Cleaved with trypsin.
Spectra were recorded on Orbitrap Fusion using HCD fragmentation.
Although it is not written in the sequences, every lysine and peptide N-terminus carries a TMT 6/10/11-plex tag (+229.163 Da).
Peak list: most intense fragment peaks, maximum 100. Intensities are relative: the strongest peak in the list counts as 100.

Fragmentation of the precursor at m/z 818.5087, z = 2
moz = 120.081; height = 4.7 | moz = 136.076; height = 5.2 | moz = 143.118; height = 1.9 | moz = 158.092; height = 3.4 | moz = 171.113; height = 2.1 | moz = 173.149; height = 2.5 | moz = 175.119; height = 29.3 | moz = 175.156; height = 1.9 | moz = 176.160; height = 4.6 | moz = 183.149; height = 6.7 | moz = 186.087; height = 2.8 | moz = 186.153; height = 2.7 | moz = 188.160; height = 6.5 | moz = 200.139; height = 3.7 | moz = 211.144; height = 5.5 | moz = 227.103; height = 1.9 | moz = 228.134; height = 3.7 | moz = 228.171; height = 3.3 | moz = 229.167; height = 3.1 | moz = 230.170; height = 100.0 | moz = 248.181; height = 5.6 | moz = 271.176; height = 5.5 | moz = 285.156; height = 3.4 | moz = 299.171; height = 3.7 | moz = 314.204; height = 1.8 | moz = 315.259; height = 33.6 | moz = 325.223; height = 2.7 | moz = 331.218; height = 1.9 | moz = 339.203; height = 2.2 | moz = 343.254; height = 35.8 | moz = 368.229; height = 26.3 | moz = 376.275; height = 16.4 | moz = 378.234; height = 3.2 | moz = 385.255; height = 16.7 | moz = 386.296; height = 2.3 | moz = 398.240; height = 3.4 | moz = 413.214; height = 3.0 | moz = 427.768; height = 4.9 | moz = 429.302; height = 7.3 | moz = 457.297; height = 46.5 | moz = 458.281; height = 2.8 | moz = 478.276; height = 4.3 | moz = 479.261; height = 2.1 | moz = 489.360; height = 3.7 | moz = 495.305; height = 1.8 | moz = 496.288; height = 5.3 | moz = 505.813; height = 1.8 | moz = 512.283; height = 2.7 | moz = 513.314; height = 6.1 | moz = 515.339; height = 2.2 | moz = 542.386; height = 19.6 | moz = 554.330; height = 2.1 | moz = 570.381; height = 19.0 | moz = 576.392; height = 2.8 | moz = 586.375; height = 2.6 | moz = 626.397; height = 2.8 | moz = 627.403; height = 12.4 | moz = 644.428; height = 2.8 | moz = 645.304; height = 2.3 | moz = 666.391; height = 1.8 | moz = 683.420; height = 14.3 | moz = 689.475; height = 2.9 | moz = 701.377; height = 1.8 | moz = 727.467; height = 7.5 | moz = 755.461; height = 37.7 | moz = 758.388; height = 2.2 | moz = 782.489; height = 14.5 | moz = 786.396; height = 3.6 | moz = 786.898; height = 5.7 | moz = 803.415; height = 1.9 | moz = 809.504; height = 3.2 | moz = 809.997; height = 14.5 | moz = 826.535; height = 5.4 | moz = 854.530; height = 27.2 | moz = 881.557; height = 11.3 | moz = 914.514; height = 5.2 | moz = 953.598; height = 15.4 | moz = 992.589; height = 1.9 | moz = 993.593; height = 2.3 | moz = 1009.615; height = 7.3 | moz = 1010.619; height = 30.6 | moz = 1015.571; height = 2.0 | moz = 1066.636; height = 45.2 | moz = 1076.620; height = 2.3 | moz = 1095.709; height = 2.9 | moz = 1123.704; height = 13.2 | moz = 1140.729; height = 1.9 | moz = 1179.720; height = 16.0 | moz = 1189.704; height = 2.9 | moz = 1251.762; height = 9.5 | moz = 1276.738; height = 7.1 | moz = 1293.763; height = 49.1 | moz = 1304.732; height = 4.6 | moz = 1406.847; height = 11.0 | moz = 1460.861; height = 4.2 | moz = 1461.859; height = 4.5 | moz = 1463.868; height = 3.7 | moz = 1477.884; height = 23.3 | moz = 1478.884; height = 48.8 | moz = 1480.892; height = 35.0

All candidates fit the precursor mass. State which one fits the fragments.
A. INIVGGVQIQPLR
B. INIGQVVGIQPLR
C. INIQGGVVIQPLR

Choose B, INIGQVVGIQPLR.

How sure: secure
Peak labels: whole tag = 230.170; y12 = 1293.763; b2 = 457.297; y10 = 1066.636; b5 = 755.461; b1 = 343.254; a1 = 315.259; b8 = 1010.619; y1 = 175.119; b6 = 854.530; y3-NH3 = 368.229; a3 = 542.386; b3 = 570.381; y3 = 385.255; y11 = 1179.720; b7 = 953.598; y7 = 782.489; prec-NH3^2 = 809.997; y6 = 683.420; b9 = 1123.704; b4 = 627.403; y8 = 881.557; b10 = 1251.762; a5 = 727.467; y9 = 1009.615; a2 = 429.302; y12-NH3 = 1276.738; PL-CO internal = 183.149; y4 = 513.314; PL internal = 211.144; y2-NH3 = 271.176; a6 = 826.535; y4-NH3 = 496.288; IGQ internal = 299.171; NI internal = 228.134; NI-CO internal = 200.139; y1-NH3 = 158.092; NIG internal = 285.156; IGQV internal = 398.240; prec-H2O^2 = 809.504; NIGQ internal = 413.214; a9 = 1095.709; GQ internal = 186.087; y5 = 626.397; b8-NH3 = 993.593; IQP internal = 339.203; IG internal = 171.113; IG-CO internal = 143.118; y9-NH3 = 992.589; y6-NH3 = 666.391; y4-H2O = 495.305